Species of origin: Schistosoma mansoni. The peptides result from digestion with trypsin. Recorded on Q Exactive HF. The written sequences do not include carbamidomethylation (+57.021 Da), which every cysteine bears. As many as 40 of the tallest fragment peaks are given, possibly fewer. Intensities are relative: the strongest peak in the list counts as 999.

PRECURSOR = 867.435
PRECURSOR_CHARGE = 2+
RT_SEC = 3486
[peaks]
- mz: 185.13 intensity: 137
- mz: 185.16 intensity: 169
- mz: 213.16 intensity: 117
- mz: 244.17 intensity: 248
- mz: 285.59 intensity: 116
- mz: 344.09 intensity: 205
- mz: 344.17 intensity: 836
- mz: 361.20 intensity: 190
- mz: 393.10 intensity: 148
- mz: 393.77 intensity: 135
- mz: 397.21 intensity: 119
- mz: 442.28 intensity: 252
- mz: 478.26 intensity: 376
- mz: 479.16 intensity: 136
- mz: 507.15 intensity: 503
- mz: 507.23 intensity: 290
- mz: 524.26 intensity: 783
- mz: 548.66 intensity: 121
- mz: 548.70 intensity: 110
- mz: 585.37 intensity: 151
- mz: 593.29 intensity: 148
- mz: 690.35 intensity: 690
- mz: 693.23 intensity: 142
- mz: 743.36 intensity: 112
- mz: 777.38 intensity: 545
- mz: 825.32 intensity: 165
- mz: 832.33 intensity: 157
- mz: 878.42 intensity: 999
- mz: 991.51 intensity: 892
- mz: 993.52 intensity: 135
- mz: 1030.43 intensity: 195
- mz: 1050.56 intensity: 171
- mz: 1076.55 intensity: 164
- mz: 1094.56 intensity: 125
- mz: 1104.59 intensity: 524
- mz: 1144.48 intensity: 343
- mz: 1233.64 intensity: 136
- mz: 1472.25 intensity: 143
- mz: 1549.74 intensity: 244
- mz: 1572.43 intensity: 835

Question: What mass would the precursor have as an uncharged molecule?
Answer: Mass (neutral) 1732.855 Da, computed as (m/z − 1.00728) × 2.

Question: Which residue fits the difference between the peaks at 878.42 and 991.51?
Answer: The spacing comes out at 113.09. That corresponds to leucine or isoleucine (L/I), residue mass 113.08.

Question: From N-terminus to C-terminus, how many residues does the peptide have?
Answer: It has 16 residues.

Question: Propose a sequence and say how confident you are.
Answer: AIDSNELLTSPDSFPK
Match confidence: 0.99

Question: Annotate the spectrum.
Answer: y8 878.42; y9 991.51; y6 690.35; y7 777.38; y10 1104.59; y4 478.26; y2 244.17; y14 1549.74; y5 593.29; b2 185.13; y11 1233.64; b7 743.36

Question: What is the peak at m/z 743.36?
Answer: What appears at m/z 743.36 is b7, namely the first 7 residues (AIDSNEL), charge 1+.

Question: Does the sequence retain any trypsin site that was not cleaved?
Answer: No site was missed.

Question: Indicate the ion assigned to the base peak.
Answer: The m/z 878.42 peak is y8, meaning the last 8 residues (TSPDSFPK), charge 1+.

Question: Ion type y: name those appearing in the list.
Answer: y2, y4, y5, y6, y7, y8, y9, y10, y11 and y14.